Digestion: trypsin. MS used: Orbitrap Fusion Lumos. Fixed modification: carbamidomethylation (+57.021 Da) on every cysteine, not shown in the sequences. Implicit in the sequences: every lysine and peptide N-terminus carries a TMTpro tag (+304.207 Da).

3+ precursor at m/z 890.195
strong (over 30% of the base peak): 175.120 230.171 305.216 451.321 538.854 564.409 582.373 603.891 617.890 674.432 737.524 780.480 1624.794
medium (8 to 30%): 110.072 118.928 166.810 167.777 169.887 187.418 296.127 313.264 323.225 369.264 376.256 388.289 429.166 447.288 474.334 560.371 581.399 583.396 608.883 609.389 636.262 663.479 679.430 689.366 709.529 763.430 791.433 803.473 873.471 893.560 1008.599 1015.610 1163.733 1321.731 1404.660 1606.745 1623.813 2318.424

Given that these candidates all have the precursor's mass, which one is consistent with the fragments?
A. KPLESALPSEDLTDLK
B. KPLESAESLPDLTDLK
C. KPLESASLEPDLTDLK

A, sequence KPLESALPSEDLTDLK. Matches among the b and y ions: 16 for A, 14 for B and 14 for C.

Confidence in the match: 99%
Peak labels: 451.321 y1, 564.409 y2, 679.430 y3, 780.480 y4, 893.560 y5, 447.288 y5^2+, 1008.599 y6, 1321.731 y9, 737.524 b1, 369.264 b1^2+, 474.334 b3^2+, 538.854 b4^2+, 1163.733 b5, 582.373 b5^2+, 617.890 b6^2+, 674.432 b7^2+, 608.883 b6-H2O^2+, 709.529 a1, 429.166 int(PSED), 305.216 intact tag